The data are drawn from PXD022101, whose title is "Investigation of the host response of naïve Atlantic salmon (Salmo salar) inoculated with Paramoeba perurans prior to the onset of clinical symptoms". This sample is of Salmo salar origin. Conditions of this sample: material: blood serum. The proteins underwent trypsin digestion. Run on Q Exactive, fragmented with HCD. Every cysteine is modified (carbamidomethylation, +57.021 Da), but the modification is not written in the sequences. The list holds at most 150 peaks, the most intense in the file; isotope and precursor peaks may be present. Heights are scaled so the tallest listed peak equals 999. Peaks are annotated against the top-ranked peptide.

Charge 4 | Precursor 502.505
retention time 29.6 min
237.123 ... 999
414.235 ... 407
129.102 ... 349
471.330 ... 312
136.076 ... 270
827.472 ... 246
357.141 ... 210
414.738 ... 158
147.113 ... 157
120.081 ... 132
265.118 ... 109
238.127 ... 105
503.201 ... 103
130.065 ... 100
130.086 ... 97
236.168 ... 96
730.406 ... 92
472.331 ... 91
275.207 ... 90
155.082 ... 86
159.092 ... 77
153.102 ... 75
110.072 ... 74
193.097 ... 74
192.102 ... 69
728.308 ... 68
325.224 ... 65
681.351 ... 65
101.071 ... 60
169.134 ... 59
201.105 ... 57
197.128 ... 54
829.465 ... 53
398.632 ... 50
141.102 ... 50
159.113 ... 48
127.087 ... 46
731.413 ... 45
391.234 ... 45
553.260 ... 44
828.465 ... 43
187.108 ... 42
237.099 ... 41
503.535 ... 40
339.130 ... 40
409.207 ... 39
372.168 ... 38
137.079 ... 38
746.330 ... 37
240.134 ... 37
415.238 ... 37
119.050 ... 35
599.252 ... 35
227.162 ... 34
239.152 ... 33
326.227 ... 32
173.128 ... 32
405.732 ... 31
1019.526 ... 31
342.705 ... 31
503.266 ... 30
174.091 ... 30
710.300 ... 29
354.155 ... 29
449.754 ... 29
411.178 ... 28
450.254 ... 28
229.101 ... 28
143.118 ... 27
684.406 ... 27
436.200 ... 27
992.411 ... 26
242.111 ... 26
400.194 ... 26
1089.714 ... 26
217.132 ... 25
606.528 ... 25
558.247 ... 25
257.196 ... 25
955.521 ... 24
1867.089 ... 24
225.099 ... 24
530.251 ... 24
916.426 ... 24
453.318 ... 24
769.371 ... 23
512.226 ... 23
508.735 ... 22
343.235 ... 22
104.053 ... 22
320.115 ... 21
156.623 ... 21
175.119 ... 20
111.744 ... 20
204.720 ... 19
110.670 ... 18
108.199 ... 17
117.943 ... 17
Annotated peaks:
- imm. H, 110.072
- imm. F, 120.081
- internal PG-CO, 127.087
- y1-H2O, 129.102
- y1-NH3, 130.086
- imm. Y, 136.076
- imm. Y isotope, 137.079
- y1, 147.113
- internal PG, 155.082
- imm. W, 159.092
- internal SV-CO, 159.113
- internal PV-CO, 169.134
- internal SV, 187.108
- internal PV, 197.128
- internal SH, 225.099
- y4^2, 236.168
- a2, 237.123
- a2 isotope, 238.127
- y2-H2O, 257.196
- b2, 265.118
- y2, 275.207
- internal PVK, 325.224
- internal PVK isotope, 326.227
- internal FSH-H2O, 354.155
- internal PGSD, 357.141
- internal FSH, 372.168
- internal SHW, 411.178
- y8^2, 414.235
- y8^2 isotope, 414.738
- y8^2 2nd isotope, 415.238
- y9^2, 449.754
- y9^2 isotope, 450.254
- y4-H2O, 453.318
- y4, 471.330
- y4 isotope, 472.331
- internal SHWT, 512.226
- internal PGSDPV, 553.260
- internal FSHW, 558.247
- y7, 730.406
- y7 isotope, 731.413
- y8, 827.472
First choice: TYFSHWTSVAPGSDPVKK (fairly confident, 90%)
Modifications: none
Formula: C93H135N23O27
Theoretical neutral mass: 2005.9898 Da
Intensity explained: 70%
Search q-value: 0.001
Protein match: Hemoglobin subunit alpha-4 (HBA4, C0H789)